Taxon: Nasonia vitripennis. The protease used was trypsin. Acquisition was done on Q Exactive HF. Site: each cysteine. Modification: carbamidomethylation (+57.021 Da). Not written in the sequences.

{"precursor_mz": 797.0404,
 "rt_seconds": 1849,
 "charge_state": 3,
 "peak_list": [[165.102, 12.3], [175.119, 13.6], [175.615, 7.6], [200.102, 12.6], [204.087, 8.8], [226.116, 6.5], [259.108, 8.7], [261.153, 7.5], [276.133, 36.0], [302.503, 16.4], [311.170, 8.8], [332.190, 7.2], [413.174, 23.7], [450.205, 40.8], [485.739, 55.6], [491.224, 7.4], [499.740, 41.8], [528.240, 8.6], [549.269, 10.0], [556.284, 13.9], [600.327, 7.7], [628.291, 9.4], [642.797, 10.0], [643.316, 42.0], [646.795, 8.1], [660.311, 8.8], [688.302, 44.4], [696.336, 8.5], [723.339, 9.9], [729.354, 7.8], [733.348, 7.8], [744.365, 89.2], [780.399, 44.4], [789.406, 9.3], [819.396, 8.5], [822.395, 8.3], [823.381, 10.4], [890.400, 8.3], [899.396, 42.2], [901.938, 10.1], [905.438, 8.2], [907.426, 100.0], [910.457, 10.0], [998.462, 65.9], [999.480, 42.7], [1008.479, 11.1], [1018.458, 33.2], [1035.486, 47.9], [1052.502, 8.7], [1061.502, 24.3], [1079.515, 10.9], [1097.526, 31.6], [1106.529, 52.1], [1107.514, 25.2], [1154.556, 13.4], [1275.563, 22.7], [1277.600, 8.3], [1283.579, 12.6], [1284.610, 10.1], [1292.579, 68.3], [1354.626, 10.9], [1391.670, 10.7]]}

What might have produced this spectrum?
FQSSHTPNVVGEAQYTSSHANK
Match probability: 99%

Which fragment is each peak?
y2 at 261.153, y3 at 332.190, y5 at 556.284, y6 at 643.316, y7 at 744.365, y8 at 907.426, y9 at 1035.486, y10 at 1106.529, y12 at 1292.579, y12++ at 646.795, y13 at 1391.670, y13++ at 696.336, y17++ at 901.938, b2 at 276.133, b4 at 450.205, b6 at 688.302, b8 at 899.396, b9 at 998.462, b9++ at 499.740, b10 at 1097.526, b10++ at 549.269, b11 at 1154.556, b12 at 1283.579, b13 at 1354.626, b15++ at 823.381, y8-NH3 at 890.400, y9-NH3 at 1018.458, y12-NH3 at 1275.563, b2-NH3 at 259.108, b9-NH3++ at 491.224, b10-H2O at 1079.515, b14-NH3++ at 733.348, a6 at 660.311, internal AQ at 200.102, internal PNV at 311.170, internal SSHT at 413.174